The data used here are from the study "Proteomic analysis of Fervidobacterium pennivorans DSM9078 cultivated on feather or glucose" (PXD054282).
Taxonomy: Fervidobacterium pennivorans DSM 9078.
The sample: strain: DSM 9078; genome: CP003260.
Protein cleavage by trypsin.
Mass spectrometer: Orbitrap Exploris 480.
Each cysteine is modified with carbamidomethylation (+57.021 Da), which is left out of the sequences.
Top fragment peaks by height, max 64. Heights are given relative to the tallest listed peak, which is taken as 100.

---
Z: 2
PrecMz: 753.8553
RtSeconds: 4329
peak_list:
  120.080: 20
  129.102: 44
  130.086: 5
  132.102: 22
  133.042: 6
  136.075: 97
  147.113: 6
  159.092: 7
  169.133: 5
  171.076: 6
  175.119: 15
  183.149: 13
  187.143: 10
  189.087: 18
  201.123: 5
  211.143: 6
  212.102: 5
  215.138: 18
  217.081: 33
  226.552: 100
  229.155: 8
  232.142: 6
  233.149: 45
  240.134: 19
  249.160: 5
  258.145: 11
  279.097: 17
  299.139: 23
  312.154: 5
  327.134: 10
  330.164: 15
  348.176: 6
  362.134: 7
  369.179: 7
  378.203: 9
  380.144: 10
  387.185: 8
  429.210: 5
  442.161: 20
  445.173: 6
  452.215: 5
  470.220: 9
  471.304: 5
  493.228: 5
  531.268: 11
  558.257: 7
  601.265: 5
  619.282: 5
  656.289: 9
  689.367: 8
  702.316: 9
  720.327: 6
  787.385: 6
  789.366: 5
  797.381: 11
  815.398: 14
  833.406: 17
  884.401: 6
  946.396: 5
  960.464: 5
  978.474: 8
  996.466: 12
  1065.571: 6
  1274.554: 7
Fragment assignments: 132.102 -> y1 +L; 233.149 -> y2 +T; 348.176 -> y3 +D; 787.385 -> y6 +IYY; 258.145 -> b2 +EK; 387.185 -> b3 +E; 619.282 -> b5 +TM; 720.327 -> b6 +T; 833.406 -> b7 +I; 996.466 -> b8 +Y; 1274.554 -> b10 +YD; 215.138 -> y2-H2O; 330.164 -> y3-H2O; 493.228 -> y4-H2O; 656.289 -> y5-H2O; 240.134 -> b2-H2O; 369.179 -> b3-H2O; 470.220 -> b4-H2O; 601.265 -> b5-H2O; 702.316 -> b6-H2O; 815.398 -> b7-H2O; 189.087 -> int(DT-CO); 217.081 -> int(DT); 279.097 -> int(YD); 299.139 -> int(YY-CO); 327.134 -> int(YY); 362.134 -> int(ETM); 378.203 -> int(TIY); 380.144 -> int(YDT); 442.161 -> int(YYD); 136.075 -> immonium Y
Possible peptides:
  EKETMTIYYDTL (prob. 99%)
Modifications: none
Molecular formula: C67H103N13O24S
Calculated monoisotopic mass: 1505.6960 Da
Precursor mass error: +0.1 ppm
Explained intensity: 57%
Backbone bonds with an ion: 9 of 11